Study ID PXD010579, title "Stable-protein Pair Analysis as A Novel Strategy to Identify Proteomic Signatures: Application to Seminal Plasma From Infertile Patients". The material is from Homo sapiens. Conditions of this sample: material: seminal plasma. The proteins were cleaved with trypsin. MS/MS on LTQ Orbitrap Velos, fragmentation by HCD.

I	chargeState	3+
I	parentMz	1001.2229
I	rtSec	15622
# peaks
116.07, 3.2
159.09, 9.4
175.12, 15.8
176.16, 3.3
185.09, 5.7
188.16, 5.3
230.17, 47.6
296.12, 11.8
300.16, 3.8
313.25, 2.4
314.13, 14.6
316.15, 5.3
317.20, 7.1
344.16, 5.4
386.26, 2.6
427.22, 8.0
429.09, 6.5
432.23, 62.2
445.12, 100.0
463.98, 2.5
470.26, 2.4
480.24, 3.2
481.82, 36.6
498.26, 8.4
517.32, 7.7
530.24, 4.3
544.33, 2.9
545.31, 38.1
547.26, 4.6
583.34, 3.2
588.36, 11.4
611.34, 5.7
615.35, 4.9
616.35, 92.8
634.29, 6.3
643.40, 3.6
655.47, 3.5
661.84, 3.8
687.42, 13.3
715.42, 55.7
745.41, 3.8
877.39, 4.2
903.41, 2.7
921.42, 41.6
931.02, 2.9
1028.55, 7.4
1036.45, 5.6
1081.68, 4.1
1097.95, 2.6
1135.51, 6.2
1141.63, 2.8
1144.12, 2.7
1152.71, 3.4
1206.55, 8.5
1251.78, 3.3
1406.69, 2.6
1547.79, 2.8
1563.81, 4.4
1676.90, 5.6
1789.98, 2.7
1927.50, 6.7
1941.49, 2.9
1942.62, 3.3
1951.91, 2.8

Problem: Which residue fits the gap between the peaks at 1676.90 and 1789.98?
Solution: With a residue mass of 113.08, leucine or isoleucine (L/I) matches the gap of 113.08.

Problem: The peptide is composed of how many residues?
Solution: 23 residues in total.

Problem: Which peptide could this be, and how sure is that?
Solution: [TMT6plex]-SDLAVPSELALLK[TMT6plex]AVDTWSWGER
ID confidence: 99%
Competing matches: none in contention

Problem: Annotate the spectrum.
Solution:
175.12	y1
547.26	y4
634.29	y5
921.42	y7
1036.45	y8
1135.51	y9
1206.55	y10
1563.81	y11
1676.90	y12
1789.98	y13
931.02	y14(2+)
1144.12	y18(2+)
317.20	b1
432.23	b2
545.31	b3
616.35	b4
715.42	b5
1028.55	b8
1141.63	b9
344.16	y3-17
530.24	y4-17
903.41	y7-18
517.32	a3
588.36	a4
687.42	a5
185.09	int. PS
296.12	int. PSE-18
300.16	int. DLA
314.13	int. PSE
316.15	int. VDT
427.22	int. PSEL
498.26	int. PSELA
611.34	int. PSELAL
643.40	int. K[TMT6plex]AVD
655.47	int. ALLK[TMT6plex]
159.09	W immonium
230.17	intact tag

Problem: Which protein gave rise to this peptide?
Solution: Galectin-3-binding protein (LGALS3BP, Q08380), residues 311 to 333.

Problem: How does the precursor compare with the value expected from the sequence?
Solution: The calculated m/z comes out at 1001.2181, for an error of +4.7 ppm.

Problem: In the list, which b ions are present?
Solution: b1, b2, b3, b4, b5, b8 and b9.

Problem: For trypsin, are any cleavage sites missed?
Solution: Missed cleavage count: 1; located after K13.